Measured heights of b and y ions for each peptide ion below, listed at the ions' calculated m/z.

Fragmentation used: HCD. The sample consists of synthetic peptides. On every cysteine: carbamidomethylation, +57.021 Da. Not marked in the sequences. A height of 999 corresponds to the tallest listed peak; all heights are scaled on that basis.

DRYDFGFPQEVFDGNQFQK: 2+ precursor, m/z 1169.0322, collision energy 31
147.113   73 "y1"
272.135   49 "b2"
275.171   171 "y2"
422.240   268 "y3"
435.199   73 "b3"
550.226   487 "b4"
550.298   49 "y4"
628.273   49 "b10²⁺"
664.341   49 "y5"
697.294   122 "b5"
721.363   536 "y6"
754.315   146 "b6"
836.390   171 "y7"
901.384   999 "b7"
958.416   97 "b16²⁺"
983.458   244 "y8"
998.437   73 "b8"
1031.950   24 "b17²⁺"
1082.526   122 "y9"
1111.519   171 "y18²⁺"
1126.495   146 "b9"
1211.569   73 "y10"
1255.538   292 "b10"
1354.606   268 "b11"
1436.680   317 "y12"
1501.675   146 "b12"
1616.702   341 "b13"
1640.770   24 "y14"
1673.723   49 "b14"
1787.839   146 "y15"
1915.825   73 "b16"

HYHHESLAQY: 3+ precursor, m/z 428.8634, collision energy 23
182.081   430 "y1"
301.130   30 "b2"
310.140   20 "y2"
352.649   50 "b5²⁺"
396.165   130 "b6²⁺"
452.707   470 "b7²⁺"
488.225   999 "b8²⁺"
552.255   509 "b9²⁺"
575.247   20 "b4"
704.290   20 "b5"
791.322   20 "b6"
904.406   10 "b7"
975.443   70 "b8"

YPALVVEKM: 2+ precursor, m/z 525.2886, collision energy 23
150.058   150 "y1"
261.123   210 "b2"
278.153   100 "y2"
332.160   120 "b3"
395.231   20 "y7²⁺"
407.196   80 "y3"
443.757   999 "y8²⁺"
445.245   140 "b4"
450.763   70 "b8²⁺"
506.264   150 "y4"
544.313   130 "b5"
605.333   250 "y5"
643.381   80 "b6"
718.417   160 "y6"
772.424   220 "b7"
789.454   440 "y7"
886.507   210 "y8"
900.519   130 "b8"